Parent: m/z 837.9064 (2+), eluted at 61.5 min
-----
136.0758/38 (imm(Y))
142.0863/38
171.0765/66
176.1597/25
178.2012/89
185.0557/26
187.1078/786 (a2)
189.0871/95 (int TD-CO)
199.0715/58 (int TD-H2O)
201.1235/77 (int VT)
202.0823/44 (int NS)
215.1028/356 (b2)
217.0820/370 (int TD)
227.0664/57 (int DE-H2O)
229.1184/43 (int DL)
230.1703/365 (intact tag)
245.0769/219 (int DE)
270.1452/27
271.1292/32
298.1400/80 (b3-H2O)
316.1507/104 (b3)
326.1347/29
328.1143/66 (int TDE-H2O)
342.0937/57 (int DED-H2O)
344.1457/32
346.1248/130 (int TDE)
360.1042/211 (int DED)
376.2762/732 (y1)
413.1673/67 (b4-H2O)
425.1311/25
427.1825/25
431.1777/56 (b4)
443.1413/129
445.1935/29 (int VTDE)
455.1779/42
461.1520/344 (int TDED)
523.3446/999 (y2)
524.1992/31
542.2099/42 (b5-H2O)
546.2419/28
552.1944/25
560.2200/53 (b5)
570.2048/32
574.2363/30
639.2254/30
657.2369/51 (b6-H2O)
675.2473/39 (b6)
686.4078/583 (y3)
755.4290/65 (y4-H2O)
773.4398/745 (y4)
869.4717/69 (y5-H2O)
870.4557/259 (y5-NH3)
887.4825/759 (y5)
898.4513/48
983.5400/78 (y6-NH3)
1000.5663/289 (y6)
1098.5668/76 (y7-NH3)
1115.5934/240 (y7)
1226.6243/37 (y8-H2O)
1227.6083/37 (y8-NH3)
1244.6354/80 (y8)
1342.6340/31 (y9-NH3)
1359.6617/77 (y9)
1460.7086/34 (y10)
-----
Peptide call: DVTDEDLNSYFK[TMT6plex]
Estimated confidence: 99%
Chemical formula: C71[13C]4H112N15[15N]O27
Calculated monoisotopic mass: 1673.7987 Da
Precursor mass error: -0.3 ppm
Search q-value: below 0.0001
Protein: 3-hydroxyisobutyryl-CoA hydrolase, mitochondrial (Hibch, Q8QZS1)
Species: Mus musculus
Observed mass: 1673.798 Da
Order taken from the database: D1-V2

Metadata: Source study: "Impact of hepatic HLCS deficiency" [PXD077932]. Species: Mus musculus. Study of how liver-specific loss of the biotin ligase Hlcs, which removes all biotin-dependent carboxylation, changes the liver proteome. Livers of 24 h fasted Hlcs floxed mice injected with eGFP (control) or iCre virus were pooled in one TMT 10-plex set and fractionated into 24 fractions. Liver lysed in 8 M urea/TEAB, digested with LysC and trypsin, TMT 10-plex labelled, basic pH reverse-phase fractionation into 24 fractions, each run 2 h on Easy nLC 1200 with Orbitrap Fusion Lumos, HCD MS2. The peptides result from digestion with trypsin. Instrument = Orbitrap Fusion Lumos; fragmentation = HCD.